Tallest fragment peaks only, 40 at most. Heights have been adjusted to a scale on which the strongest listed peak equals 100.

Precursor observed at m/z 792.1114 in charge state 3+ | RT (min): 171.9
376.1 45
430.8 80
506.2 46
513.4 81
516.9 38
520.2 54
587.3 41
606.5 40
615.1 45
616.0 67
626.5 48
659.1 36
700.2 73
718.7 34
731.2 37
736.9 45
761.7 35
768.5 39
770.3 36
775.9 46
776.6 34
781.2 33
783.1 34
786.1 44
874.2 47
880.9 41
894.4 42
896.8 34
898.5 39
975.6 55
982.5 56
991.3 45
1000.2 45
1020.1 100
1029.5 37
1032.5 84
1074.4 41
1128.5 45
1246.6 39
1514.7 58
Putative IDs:
1) (tmt)-IEDLPTMVTLGN(deam)SFLHK(tmt) (0.95)
Modifications: a TMT 6/10/11-plex tag on the N-terminus, deamidation on N12 and a TMT 6/10/11-plex tag on K17
Molecular formula: C102[13C]8H178N22[15N]2O31S
Error: +4.4 ppm
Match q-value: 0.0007
Species: Homo sapiens
Residues whose order the peaks leave open: I1-D3, L4-T6, T9-L10, S13-F14
Ions assigned:
y1: 376.1
y5++: 430.8
y2: 513.4
y7++: 516.9
b3: 587.3
y3: 626.5
b11++ or b4: 700.2
prec-H2O+++: 786.1
y14++: 894.4
b6: 898.5
y6: 975.6
b16++: 1000.2
b7: 1029.5
y7: 1032.5
b8: 1128.5
y9: 1246.6
b12: 1514.7

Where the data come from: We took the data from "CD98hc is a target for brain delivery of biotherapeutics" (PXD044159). The sample under study is from Homo sapiens. Proteins were proteolysed with trypsin. Run on Orbitrap Fusion, fragmented with CID. Fragments were measured at unit resolution, so match them within 0.5 m/z.